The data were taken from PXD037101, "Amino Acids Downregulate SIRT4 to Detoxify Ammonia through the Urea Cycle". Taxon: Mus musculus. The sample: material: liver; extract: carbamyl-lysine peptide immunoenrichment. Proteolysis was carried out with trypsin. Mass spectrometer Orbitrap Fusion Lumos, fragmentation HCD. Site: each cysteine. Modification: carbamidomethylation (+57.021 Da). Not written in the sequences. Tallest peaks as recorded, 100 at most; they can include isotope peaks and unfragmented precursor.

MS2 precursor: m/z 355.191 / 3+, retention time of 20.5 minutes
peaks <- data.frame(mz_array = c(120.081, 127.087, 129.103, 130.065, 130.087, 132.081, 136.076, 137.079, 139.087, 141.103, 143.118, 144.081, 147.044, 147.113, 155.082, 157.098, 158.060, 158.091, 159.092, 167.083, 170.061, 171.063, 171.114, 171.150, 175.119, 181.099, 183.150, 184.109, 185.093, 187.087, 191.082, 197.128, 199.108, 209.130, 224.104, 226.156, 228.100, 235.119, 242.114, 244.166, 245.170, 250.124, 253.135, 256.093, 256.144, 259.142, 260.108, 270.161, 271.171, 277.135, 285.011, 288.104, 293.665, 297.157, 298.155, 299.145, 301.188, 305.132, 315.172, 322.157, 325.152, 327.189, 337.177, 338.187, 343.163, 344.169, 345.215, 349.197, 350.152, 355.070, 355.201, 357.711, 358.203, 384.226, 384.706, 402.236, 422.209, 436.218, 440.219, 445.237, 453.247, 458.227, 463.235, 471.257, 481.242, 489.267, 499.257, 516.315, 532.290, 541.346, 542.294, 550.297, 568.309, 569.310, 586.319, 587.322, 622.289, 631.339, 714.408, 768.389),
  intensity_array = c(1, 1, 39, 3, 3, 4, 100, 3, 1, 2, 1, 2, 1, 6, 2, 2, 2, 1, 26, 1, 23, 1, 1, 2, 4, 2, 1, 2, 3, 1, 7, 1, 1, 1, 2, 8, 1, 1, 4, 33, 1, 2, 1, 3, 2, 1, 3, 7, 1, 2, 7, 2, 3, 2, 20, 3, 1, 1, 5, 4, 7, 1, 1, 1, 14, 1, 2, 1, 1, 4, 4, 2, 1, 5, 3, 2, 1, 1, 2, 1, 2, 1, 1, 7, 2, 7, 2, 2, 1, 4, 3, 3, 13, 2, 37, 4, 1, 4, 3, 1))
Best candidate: YWKPSGTPK
Estimated confidence: 0.99
Calculated monoisotopic mass: 1062.5498 Da | Matched intensity: 65% | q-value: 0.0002 | Protein: Monoglyceride lipase (Mgll, O35678) | Taxon: Mus musculus | Measured neutral mass: 1062.551 Da
Ions assigned:
147.113 y1 +K
244.166 y2 +P
345.215 y3 +T
402.236 y4 +G
489.267 y5 +S
586.319 y6 +P
293.665 y6^2
714.408 y7 +K
357.711 y7^2
350.152 b2 +YW
129.103 y1-H2O
130.087 y1-NH3
226.156 y2-H2O
384.226 y4-H2O
471.257 y5-H2O
568.309 y6-H2O
349.197 y7-NH3^2
322.157 a2
157.098 int PS-CO
167.083 int PS-H2O
171.114 int TP-CO
181.099 int TP-H2O
185.093 int PS
199.108 int TP
224.104 int PSG-H2O
242.114 int PSG
343.163 int PSGT
136.076 imm(Y)
159.092 imm(W)
137.079 imm(Y) M+1
245.170 y2 M+1
344.169 int PSGT M+1
569.310 y6-H2O M+1
587.322 y6 M+1